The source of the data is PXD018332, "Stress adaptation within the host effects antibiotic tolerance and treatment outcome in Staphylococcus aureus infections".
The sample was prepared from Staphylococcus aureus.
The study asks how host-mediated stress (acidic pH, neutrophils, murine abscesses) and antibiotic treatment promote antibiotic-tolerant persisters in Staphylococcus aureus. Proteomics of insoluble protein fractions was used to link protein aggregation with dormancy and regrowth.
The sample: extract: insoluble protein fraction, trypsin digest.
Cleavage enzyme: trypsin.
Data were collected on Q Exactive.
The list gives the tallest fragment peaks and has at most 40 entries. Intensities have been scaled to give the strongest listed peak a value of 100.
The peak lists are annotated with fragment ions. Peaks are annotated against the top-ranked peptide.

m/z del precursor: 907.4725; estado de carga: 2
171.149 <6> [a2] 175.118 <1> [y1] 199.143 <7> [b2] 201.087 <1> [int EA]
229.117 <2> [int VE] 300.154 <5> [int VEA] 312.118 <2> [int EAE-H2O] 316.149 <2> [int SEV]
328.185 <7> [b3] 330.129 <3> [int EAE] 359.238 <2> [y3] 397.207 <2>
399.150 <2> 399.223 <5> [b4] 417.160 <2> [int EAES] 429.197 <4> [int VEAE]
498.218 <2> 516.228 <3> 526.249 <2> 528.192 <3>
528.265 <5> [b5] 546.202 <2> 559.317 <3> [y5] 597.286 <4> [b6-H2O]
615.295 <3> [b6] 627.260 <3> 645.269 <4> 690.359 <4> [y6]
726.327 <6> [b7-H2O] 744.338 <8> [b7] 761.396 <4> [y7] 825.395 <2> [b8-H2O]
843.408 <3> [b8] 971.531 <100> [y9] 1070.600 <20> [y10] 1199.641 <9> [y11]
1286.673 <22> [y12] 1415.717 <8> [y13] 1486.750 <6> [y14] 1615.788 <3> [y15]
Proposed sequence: VVEAESEVPLAMAEALR
Est. probability: 99%
Lower-ranked matches: n/a
Mods: none
Calculated monoisotopic mass: 1812.9292 Da
Mass error: +0.7 ppm
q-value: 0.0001
Taxon: Staphylococcus aureus